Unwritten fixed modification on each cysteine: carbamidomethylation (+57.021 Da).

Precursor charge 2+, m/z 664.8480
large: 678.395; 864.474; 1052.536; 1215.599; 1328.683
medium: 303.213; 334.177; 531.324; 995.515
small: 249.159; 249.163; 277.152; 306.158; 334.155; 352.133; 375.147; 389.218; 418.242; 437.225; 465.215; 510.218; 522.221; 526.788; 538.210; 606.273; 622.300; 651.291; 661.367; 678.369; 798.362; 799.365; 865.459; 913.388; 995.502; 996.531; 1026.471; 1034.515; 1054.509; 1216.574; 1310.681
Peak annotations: {"y2 +KR": 303.213, "y3 +D": 418.242, "y4 +I": 531.324, "y5 +F": 678.395, "y6 +W": 864.474, "y7 +M": 995.515, "y8 +G": 1052.536, "y9 +Y": 1215.599, "b2 +IY": 277.152, "b3 +G": 334.177, "b4 +M": 465.215, "b5 +W": 651.291, "b6 +F": 798.362, "b8 +ID": 1026.471, "y5-17": 661.367, "y8-18": 1034.515, "a2": 249.159, "precursor": 1328.683, "WF-28 internal": 306.158, "WF internal": 334.155, "YGM internal": 352.133, "GMW internal": 375.147, "YGMW internal": 538.210}
Match: IYGMWFIDKR
Chance of being right: 99%
PTMs: none
Error: +5.1 ppm
Bonds covered: 8 of 9
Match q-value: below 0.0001
From protein: Gliding motility protein GldN (gldN, A0A3M7LAE5)
Location: 177-186
Observed mass: 1327.681 Da

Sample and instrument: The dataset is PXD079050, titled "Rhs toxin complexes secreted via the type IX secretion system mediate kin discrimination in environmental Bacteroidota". Sample organism: Chryseobacterium nematophagum. Conditions of this sample: material: culture supernatant (secreted proteins); genotype: wild type; time: overnight culture; extract: TCA precipitation. Protease: trypsin. Tandem mass spectra were obtained on timsTOF HT.